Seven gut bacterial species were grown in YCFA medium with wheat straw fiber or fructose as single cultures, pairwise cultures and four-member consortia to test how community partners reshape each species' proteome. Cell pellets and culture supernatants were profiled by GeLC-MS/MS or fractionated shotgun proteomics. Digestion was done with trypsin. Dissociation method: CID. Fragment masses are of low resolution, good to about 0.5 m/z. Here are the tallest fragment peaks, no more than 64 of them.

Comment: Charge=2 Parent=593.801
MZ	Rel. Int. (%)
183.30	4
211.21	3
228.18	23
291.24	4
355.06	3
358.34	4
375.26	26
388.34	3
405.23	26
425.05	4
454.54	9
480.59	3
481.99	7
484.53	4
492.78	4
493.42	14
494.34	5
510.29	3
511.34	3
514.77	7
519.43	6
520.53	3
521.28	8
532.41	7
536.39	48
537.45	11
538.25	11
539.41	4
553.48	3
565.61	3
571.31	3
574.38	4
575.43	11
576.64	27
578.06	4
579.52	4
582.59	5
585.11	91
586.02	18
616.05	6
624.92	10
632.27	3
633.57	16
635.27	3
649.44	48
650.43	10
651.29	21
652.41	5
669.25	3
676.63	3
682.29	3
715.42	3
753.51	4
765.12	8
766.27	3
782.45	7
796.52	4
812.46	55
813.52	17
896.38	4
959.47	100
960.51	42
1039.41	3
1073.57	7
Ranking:
1) INFYIMNGSK (prob. 0.99)
Mods: none | Calculated mass: 1185.5852 Da | Intensity explained: 68% | Source protein: Pyruvate:ferredoxin oxidoreductase (SAMN02745229_01393, A0A1M5XY24) | Stretches of unproven order: G8-K10
Annotated peaks:
mz,ion
291.24,y3 +GSK
405.23,y4 +N
536.39,y5 +M
649.44,y6 +I
812.46,y7 +Y
959.47,y8 +F
1073.57,y9 +N
228.18,b2 +IN
375.26,b3 +F
651.29,b5 +YI
782.45,b6 +M
896.38,b7 +N
632.27,y6-NH3
211.21,b2-NH3
358.34,b3-NH3
521.28,b4-NH3
510.29,a4
585.11,prec-H2O++
650.43,y6 13C
652.41,b5 13C
813.52,y7 13C
960.51,y8 13C